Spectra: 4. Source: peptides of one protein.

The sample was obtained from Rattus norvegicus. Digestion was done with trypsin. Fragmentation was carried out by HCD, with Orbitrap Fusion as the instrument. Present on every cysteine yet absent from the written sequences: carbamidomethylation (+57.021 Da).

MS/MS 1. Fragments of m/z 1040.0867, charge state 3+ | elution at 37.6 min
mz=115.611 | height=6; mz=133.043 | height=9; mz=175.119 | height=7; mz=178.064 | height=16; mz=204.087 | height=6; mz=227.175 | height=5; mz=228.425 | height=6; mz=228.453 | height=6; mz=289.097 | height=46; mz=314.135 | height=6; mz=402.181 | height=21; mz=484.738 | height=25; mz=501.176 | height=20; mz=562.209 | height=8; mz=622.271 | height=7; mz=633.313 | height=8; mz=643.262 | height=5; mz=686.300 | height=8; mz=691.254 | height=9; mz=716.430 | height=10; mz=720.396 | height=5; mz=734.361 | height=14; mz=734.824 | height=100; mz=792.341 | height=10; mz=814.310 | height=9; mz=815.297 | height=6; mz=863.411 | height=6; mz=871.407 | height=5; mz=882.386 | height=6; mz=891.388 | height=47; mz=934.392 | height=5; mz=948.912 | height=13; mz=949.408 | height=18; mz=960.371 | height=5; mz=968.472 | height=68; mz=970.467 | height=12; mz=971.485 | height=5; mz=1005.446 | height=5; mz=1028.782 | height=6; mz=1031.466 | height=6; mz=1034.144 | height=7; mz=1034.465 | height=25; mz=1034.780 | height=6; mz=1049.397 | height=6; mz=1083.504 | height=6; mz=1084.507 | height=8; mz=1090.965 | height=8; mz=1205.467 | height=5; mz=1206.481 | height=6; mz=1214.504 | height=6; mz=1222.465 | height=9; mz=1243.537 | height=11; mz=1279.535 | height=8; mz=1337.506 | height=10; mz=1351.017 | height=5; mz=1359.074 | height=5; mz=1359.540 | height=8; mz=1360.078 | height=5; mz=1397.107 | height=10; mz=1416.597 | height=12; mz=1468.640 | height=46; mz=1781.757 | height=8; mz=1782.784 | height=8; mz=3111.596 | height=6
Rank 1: CQLCECSGNIDPTDPGACDPHTGQCLR, 0.99
Peak identities: 175.119 -> y1, 633.313 -> y5, 734.361 -> y6, 968.472 -> y8, 484.738 -> y8++, 1083.504 -> y9, 1243.537 -> y10, 622.271 -> y10++, 686.300 -> y12++, 1468.640 -> y13, 734.824 -> y13++, 792.341 -> y14++, 1781.757 -> y16, 891.388 -> y16++, 948.912 -> y17++, 1005.446 -> y18++, 1090.965 -> y20++, 1214.504 -> y22++, 289.097 -> b2, 402.181 -> b3, 562.209 -> b4, 691.254 -> b5, 1222.465 -> b10, 1337.506 -> b11, 882.386 -> y16-H2O++, 133.043 -> a1, 314.135 -> internal DPT, 501.176 -> internal PGACD, 949.408 -> y17++ iso1, 1084.507 -> y9 iso1

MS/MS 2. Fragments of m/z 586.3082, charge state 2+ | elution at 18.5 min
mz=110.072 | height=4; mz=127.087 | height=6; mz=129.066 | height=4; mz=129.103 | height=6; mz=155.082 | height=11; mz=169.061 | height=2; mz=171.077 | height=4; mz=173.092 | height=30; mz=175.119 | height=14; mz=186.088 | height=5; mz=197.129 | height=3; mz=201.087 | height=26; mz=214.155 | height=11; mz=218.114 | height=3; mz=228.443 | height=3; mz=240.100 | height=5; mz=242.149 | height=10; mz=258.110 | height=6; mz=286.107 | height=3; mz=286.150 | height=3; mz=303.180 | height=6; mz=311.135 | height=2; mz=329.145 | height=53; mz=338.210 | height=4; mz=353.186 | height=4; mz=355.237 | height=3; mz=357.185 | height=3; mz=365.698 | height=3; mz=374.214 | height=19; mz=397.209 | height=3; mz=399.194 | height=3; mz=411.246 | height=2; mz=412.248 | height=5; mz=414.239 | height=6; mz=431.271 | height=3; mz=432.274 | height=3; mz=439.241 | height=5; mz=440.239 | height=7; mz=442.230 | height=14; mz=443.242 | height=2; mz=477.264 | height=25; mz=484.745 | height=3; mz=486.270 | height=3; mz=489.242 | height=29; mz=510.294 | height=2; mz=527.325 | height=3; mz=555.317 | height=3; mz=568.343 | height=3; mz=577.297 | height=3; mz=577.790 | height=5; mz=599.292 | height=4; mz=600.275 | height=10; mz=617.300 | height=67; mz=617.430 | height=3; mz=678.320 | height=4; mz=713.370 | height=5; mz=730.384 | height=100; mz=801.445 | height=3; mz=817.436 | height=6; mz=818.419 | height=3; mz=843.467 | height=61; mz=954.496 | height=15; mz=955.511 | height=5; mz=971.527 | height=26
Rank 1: AEQLLQDAQR, 0.99
Peak identities: 175.119 -> y1, 303.180 -> y2, 374.214 -> y3, 489.242 -> y4, 617.300 -> y5, 730.384 -> y6, 365.698 -> y6++, 843.467 -> y7, 971.527 -> y8, 486.270 -> y8++, 201.087 -> b2, 329.145 -> b3, 442.230 -> b4, 555.317 -> b5, 286.150 -> y2-NH3, 357.185 -> y3-NH3, 599.292 -> y5-H2O, 600.275 -> y5-NH3, 954.496 -> y8-NH3, 477.264 -> y8-H2O++, 311.135 -> b3-H2O, 173.092 -> a2, 577.297 -> prec-H2O++, 577.790 -> prec-NH3++, 214.155 -> internal QL-CO, 240.100 -> internal EQ-H2O, 242.149 -> internal QL, 258.110 -> internal EQ, 355.237 -> internal QLL

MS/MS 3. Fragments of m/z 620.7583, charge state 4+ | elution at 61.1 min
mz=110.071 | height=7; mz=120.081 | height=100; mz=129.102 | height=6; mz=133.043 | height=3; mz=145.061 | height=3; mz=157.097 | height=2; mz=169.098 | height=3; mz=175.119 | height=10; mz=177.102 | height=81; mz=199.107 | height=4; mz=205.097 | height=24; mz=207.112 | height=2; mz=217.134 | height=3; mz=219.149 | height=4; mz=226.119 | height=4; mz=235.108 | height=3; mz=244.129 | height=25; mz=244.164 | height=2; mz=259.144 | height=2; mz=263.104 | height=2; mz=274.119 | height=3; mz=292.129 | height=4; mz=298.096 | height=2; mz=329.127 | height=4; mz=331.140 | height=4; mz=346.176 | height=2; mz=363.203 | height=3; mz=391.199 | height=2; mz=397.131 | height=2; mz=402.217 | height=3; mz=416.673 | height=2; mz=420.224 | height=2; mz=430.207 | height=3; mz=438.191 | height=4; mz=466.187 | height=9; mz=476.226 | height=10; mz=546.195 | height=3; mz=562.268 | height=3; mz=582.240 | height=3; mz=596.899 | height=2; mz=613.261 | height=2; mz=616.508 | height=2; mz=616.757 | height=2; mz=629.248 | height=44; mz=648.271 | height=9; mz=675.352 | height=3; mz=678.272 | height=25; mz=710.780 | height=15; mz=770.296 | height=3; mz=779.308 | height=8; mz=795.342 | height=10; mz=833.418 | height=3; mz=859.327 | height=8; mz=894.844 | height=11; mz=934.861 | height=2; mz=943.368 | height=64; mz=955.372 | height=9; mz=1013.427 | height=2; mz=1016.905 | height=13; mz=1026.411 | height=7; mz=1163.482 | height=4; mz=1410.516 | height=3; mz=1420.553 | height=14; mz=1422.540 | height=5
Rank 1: GFSGVFPACHPCHACFGDWDR, 0.99
Peak identities: 175.119 -> y1, 476.226 -> y3, 648.271 -> y5, 795.342 -> y6, 955.372 -> y7, 1026.411 -> y8, 582.240 -> y9++, 1420.553 -> y11, 710.780 -> y11++, 779.308 -> y12++, 859.327 -> y13++, 894.844 -> y14++, 596.899 -> y14+++, 943.368 -> y15++, 629.248 -> y15+++, 1016.905 -> y16++, 678.272 -> y16+++, 205.097 -> b2, 292.129 -> b3, 934.861 -> y15-NH3++, 274.119 -> b3-H2O, 331.140 -> b4-H2O, 430.207 -> b5-H2O, 177.102 -> a2, 616.508 -> prec-NH3++++, 129.102 -> internal GV-CO, 145.061 -> internal SG, 157.097 -> internal GV, 169.098 -> internal PA, 207.112 -> internal FS-CO, 226.119 -> internal SGV-H2O, 235.108 -> internal FS, 244.129 -> internal SGV, 298.096 -> internal CH, 329.127 -> internal PAC, 391.199 -> internal FSGV, 466.187 -> internal PACH, 110.071 -> imm H, 120.081 -> imm F, 133.043 -> imm C(cam), 616.757 -> prec-NH3++++ iso1

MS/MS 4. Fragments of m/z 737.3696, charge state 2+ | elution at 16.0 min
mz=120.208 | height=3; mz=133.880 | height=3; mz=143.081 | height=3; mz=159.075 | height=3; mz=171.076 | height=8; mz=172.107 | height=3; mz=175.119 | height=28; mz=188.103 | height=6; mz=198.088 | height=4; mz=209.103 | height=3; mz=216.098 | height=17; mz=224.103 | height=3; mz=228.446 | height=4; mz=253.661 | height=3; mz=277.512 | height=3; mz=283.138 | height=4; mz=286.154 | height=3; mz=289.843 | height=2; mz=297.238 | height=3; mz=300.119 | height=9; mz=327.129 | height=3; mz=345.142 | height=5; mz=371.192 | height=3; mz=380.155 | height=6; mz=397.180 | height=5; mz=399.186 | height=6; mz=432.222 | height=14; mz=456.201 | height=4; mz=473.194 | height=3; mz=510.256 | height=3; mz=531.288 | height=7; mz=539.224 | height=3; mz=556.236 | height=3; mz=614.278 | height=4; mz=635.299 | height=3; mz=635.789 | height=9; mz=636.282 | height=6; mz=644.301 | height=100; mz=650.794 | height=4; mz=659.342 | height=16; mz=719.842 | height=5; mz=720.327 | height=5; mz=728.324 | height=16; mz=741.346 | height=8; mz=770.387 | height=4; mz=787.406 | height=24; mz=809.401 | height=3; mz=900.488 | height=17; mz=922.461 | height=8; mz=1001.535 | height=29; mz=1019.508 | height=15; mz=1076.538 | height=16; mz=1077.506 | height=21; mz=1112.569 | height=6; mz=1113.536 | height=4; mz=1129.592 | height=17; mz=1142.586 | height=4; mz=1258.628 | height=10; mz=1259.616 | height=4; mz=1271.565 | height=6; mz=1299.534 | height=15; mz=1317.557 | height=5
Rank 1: NTEQTLQQVQER, 0.99
Peak identities: 175.119 -> y1, 432.222 -> y3, 531.288 -> y4, 659.342 -> y5, 787.406 -> y6, 900.488 -> y7, 1001.535 -> y8, 1129.592 -> y9, 1258.628 -> y10, 216.098 -> b2, 345.142 -> b3, 473.194 -> b4, 286.154 -> y2-H2O, 770.387 -> y6-NH3, 1112.569 -> y9-NH3, 198.088 -> b2-H2O, 327.129 -> b3-H2O, 556.236 -> b5-H2O, 188.103 -> a2

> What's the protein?
Laminin subunit beta-2 (Lamb2, P15800).